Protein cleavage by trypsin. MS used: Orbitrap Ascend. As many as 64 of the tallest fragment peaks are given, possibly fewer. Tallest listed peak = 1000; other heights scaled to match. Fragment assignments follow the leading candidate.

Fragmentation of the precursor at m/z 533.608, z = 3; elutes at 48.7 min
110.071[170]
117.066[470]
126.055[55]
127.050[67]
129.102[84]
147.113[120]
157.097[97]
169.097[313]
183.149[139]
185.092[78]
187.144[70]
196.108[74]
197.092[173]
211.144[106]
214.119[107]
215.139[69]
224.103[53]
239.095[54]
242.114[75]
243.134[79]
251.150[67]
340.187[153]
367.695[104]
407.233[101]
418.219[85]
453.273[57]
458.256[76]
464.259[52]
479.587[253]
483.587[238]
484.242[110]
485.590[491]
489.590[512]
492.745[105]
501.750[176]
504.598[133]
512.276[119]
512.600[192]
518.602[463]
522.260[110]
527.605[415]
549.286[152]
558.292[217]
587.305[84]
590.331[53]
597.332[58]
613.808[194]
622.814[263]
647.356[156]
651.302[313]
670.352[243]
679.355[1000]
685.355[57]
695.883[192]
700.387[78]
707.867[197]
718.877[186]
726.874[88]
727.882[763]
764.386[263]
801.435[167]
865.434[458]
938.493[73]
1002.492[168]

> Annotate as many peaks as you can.
147.113 y1 | 407.233 y3 | 522.260 y4 | 651.302 y5 | 764.386 y6 | 865.434 y7 | 1002.492 y8 | 501.750 y8²⁺ | 558.292 y9²⁺ | 622.814 y10²⁺ | 679.355 y11²⁺ | 727.882 y12²⁺ | 485.590 y12³⁺ | 242.114 b2 | 484.242 b4 | 367.695 b6²⁺ | 418.219 b7²⁺ | 129.102 y1-H2O | 587.305 y5-CH4SO | 700.387 y6-CH4SO | 801.435 y7-CH4SO | 938.493 y8-CH4SO | 492.745 y8-H2O²⁺ | 549.286 y9-H2O²⁺ | 613.808 y10-H2O²⁺ | 647.356 y11-CH4SO²⁺ | 670.352 y11-H2O²⁺ | 695.883 y12-CH4SO²⁺ | 718.877 y12-H2O²⁺ | 224.103 b2-H2O | 117.066 a1 | 214.119 a2 | 512.276 precursor-CH4SO³⁺ | 527.605 precursor-H2O³⁺ | 183.149 int(PL-CO) | 187.144 int(TI-CO) | 211.144 int(PL) | 215.139 int(TI) | 243.134 int(LE) | 251.150 int(IH) | 340.187 int(PLE) | 453.273 int(PLEI) | 590.331 int(PLEIH) | 110.071 H immonium

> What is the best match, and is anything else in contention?
1) [Carbamidomethyl]-SPLEIHTIEDM[Oxidation]IK (prob. 0.85)
2) another sequence or form (prob. 0.15)